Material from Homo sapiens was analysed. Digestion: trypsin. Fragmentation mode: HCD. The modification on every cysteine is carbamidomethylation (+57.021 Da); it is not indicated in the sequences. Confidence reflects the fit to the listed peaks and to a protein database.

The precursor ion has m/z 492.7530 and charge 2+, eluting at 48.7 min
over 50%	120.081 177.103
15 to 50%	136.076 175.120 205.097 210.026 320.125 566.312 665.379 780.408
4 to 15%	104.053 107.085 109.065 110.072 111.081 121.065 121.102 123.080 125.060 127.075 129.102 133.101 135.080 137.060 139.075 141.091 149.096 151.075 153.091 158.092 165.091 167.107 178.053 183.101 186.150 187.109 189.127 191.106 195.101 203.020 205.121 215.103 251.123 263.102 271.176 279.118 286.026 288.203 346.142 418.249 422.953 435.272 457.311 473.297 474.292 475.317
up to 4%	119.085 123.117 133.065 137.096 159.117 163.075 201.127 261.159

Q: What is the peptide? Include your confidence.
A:
  GFDVMFLR, probability 99%

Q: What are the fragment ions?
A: Imm-F 120.08 | a2+ 177.10 | y6+ 780.41 | y4+ 566.31 | y1+ 175.12 | b2+ 205.10 | y5+ 665.38 | b3+ 320.13 | int. DV-CO 187.11 | y3+ 435.27 | y2-NH3+ 271.18 | y2+ 288.20 | int. DVM 346.14 | int. DV 215.10 | y3-NH3+ 418.25 | int. FD 263.10 | y1-NH3+ 158.09 | int. MF-CO 251.12 | Imm-M 104.05 | int. MF 279.12 | int. FL 261.16